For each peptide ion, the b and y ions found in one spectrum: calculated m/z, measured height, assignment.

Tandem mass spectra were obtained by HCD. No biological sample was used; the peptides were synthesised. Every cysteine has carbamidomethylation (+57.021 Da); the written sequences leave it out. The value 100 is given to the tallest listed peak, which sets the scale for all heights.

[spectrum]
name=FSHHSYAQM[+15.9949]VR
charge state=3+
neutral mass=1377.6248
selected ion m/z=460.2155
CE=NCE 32
质荷比	相对强度	归属
175.12	53	y1
235.11	29	b2
255.12	10	b4++
274.19	46	y2
298.63	26	b5++
310.66	6	y5++
372.17	33	b3
380.16	31	b6++
392.19	3	y6++
415.68	21	b7++
421.22	74	y3
479.71	16	b8++
504.24	71	y8++
509.23	26	b4
549.28	91	y4
553.23	3	b9++
572.77	30	y9++
596.26	44	b5
616.29	40	y10++
620.32	100	y5
759.32	11	b6
783.38	27	y6
830.36	13	b7
870.41	56	y7
958.42	3	b8
1007.47	27	y8

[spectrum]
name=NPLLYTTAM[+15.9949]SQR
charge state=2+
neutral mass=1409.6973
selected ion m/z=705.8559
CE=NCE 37
质荷比	相对强度	归属
175.12	14	y1
212.10	54	b2
303.18	7	y2
325.19	100	b3
390.21	8	y3
438.27	13	b4
537.24	5	y4
601.33	3	b5
608.28	12	y5
709.33	17	y6
810.38	36	y7
973.44	46	y8
1086.52	25	y9
1199.61	5	y10

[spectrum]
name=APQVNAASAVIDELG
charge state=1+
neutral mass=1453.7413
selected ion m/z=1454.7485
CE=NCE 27
质荷比	相对强度	归属
396.22	14	b4
510.27	29	b5
581.30	44	b6
652.34	41	b7
739.37	32	b8
810.41	50	b9
909.48	100	b10
1022.56	54	b11
1137.59	34	b12
1266.63	49	b13
1379.72	42	b14

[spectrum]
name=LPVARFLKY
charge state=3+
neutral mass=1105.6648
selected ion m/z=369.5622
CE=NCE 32
质荷比	相对强度	归属
182.08	66	y1
211.14	5	b2
310.18	35	y2
342.71	10	b6++
399.24	26	y6++
423.26	3	y3
448.77	49	y7++
497.30	34	y8++
684.42	71	b6
726.43	8	y5
797.47	100	y6
896.54	65	y7

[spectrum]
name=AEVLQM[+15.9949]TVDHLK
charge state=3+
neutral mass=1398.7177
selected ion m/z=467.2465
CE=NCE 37
质荷比	相对强度	归属
147.11	23	y1
201.09	100	b2
260.20	22	y2
300.16	19	b3
306.18	1	y5++
356.70	2	y6++
397.26	43	y3
413.24	5	b4
430.22	1	y7++
512.28	39	y4
541.30	1	b5
550.79	4	y9++
611.35	19	y5
712.40	36	y6
859.43	22	y7
888.45	5	b8
987.49	6	y8
1100.58	1	y9

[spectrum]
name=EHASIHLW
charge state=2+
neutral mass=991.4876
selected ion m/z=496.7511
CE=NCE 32
质荷比	相对强度	归属
205.10	100	y1
267.11	61	b2
318.18	37	y2
338.16	49	b6++
394.71	17	b7++
425.18	10	b4
432.23	20	y7++
455.24	18	y3
538.26	33	b5
655.36	8	y5
675.32	36	b6
726.39	29	y6

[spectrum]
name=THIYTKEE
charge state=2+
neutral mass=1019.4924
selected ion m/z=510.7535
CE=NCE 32
质荷比	相对强度	归属
148.06	9	y1
239.11	100	b2
277.10	4	y2
352.20	31	b3
405.20	22	y3
437.23	5	b7++
460.23	22	y7++
515.26	6	b4
616.31	5	b5
669.31	23	y5
782.39	31	y6

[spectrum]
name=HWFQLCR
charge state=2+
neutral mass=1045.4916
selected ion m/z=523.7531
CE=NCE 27
质荷比	相对强度	归属
175.12	4	y1
324.15	53	b2
335.15	3	y2
448.23	5	y3
455.22	4	y6++
471.21	4	b3
576.29	14	y4
599.27	3	b4
712.36	3	b5
723.36	100	y5
872.39	2	b6
909.44	76	y6

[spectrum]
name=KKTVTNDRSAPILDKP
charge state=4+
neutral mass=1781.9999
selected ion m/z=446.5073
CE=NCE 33
质荷比	相对强度	归属
116.07	16	y1
129.10	75	b2++
236.64	3	y4++
244.17	11	y2
257.20	5	b2
315.18	1	b8+++
341.71	3	y6++
344.19	2	b9+++
359.19	10	y3
367.87	6	b10+++
400.22	2	b11+++
457.31	1	b4
472.28	22	y4
515.79	4	b9++
551.30	100	b10++
552.31	14	y15+++
585.36	5	y5
599.83	9	b11++
656.37	10	b12++